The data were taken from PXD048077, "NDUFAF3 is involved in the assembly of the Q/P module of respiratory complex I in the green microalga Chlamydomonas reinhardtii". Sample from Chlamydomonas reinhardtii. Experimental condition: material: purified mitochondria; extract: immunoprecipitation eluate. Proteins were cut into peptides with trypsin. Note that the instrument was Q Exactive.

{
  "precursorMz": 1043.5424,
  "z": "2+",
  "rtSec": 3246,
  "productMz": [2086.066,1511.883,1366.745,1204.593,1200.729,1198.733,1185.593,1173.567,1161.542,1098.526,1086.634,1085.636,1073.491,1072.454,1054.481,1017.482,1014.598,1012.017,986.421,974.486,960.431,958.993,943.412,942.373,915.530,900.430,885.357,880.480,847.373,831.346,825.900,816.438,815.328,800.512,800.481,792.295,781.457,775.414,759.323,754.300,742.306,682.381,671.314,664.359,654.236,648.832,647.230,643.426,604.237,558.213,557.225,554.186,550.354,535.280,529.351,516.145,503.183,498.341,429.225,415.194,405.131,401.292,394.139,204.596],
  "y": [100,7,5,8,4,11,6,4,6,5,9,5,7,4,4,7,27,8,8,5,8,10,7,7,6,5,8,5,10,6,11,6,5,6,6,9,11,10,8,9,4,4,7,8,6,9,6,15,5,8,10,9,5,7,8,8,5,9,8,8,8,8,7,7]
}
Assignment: GLSSDDNAQLAVDSALQLIR
Probability correct: 90%
Lower-ranked matches: n/a
PTMs: none | Share of listed intensity explained: 17% | Taxon: Chlamydomonas reinhardtii | Precursor neutral mass: 2085.070 Da | Order not shown by the fragments: G1-D6, N7-Q9, S14-L16, L18-R20
Fragment ions:
401.292 y3
529.351 y4
557.225 b6-H2O
742.306 b8-H2O
800.512 y7
915.530 y8
1014.598 y9
1054.481 b11-H2O
1085.636 y10
1198.733 y11
1511.883 y14